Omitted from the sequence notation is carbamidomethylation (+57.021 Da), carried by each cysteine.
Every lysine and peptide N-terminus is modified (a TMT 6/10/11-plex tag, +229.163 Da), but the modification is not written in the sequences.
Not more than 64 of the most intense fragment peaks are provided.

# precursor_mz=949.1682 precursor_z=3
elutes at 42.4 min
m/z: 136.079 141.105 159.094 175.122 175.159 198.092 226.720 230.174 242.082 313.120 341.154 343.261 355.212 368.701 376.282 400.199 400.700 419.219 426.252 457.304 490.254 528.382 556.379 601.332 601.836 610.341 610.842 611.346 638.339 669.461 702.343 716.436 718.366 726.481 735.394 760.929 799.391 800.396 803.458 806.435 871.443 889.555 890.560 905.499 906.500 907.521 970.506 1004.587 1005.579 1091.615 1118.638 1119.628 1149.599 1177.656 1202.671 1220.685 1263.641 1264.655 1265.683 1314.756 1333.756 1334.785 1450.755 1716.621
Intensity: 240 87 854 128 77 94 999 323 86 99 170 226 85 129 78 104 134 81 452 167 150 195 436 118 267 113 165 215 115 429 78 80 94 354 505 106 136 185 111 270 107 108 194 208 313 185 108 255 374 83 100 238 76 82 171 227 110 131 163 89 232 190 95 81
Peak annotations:
- 175.122: y1 +R
- 419.219: y3 +PM[+15.9949]
- 490.254: y4 +A
- 702.343: y6 +PD
- 799.391: y7 +P
- 400.199: y7 2+
- 343.261: b1 +I
- 457.304: b3 +GG
- 556.379: b4 +V
- 669.461: b5 +I
- 726.481: b6 +G
- 889.555: b7 +Y
- 1004.587: b8 +D
- 1119.628: b9 +N[+0.9840]
- 1220.685: b10 +T
- 1333.756: b11 +L
- 355.212: y3-CH4SO
- 426.252: y4-CH4SO
- 638.339: y6-CH4SO
- 735.394: y7-CH4SO
- 806.435: y8-CH4SO
- 905.499: y9-CH4SO
- 1202.671: b10-H2O
- 528.382: a4
- 1091.615: a9
- 136.079: Y immonium
- 159.094: W immonium
- 230.174: cleaved tag
Peptide: IGGVIGYDN[+0.9840]TLWNGSVVAPPDAPM[+15.9949]R
How sure: 65%
Not ruled out: IGGVIGYDNTLWN[+0.9840]GSVVAPPDAPM[+15.9949]R 15%; IGGVIGYDNTLWNGSVVAPPDAPM[+15.9949]R isolated at M+1 5%

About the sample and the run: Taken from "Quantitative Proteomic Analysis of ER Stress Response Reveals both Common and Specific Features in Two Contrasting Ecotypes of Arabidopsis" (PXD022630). The sample is from Arabidopsis thaliana. The proteins underwent trypsin digestion. Spectra were recorded on Q Exactive using HCD fragmentation.